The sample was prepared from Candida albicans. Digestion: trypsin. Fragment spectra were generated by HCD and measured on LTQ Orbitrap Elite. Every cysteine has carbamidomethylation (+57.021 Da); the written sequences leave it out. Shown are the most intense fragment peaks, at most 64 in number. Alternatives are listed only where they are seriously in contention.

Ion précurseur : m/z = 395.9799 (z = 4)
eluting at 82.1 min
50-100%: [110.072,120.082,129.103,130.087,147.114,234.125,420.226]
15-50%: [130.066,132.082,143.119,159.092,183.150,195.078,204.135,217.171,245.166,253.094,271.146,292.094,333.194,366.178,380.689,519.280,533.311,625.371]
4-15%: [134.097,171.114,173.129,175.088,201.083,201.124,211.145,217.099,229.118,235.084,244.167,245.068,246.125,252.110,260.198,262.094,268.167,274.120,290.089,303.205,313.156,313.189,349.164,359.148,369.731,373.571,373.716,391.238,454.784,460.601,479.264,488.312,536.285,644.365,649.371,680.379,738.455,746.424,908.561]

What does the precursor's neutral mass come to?
With 1.00728 as the proton mass, (m/z − 1.00728) × 4 = 1579.890 Da.

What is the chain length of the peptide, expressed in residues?
Peptide length = 14 residues.

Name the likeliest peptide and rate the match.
{"NPNHPIGILHDLIK": "99%"}

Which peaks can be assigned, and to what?
110.072 is Imm-H, 129.103 is y1-H2O, 130.087 is y1-NH3, 147.114 is y1, 195.078 is b2-NH3, 260.198 is y2, 268.167 is PIG internal, 313.189 is y5++, 349.164 is PNH internal, 366.178 is LHD internal, 369.731 is y6++, 373.571 is y10+++, 454.784 is y8++, 479.264 is ILHD internal, 488.312 is y4, 625.371 is y5, 738.455 is y6, 908.561 is y8

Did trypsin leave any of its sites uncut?
No missed sites.

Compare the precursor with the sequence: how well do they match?
Error +4.4 ppm vs. calculated m/z 395.9781.

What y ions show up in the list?
y1, y2, y4, y5, y6, y8 and y10.

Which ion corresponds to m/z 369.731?
That peak, m/z 369.731, is y6++: the last 6 residues (LHDLIK), charge 2+.